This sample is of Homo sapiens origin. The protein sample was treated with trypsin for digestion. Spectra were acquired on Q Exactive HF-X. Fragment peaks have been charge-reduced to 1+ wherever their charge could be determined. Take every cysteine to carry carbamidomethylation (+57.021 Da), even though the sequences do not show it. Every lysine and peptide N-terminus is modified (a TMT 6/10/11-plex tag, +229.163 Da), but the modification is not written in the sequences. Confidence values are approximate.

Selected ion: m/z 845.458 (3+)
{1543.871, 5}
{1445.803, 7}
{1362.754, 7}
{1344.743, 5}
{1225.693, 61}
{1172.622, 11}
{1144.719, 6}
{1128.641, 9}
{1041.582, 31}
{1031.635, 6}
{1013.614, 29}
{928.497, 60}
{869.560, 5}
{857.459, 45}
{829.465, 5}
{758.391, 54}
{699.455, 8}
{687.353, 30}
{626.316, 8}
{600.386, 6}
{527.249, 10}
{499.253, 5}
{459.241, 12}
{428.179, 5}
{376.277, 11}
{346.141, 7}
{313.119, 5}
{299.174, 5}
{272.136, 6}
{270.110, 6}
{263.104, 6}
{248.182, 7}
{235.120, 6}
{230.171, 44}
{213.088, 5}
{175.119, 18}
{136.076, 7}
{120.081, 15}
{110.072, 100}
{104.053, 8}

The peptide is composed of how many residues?
Peptide length = 22 residues.

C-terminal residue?
Arginine, i.e. R.

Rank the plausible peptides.
NDLDAVALMHPDGSAVVVVLNR, probability 99%

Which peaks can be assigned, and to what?
mz,ion
175.119,y1+
600.386,y5+
699.455,y6+
869.560,y8+
1013.614,y10+
1128.641,y11+
1225.693,y12+
1362.754,y13+
459.241,b2+
687.353,b4+
758.391,b5+
857.459,b6+
928.497,b7+
1041.582,b8+
1172.622,b9+
272.136,y2-NH3+
1344.743,y13-H2O+
829.465,a6+
213.088,internal PD
235.120,internal HP
270.110,internal PDG
428.179,internal PDGSA
527.249,internal PDGSAV
104.053,immonium M
110.072,immonium H
230.171,cleaved tag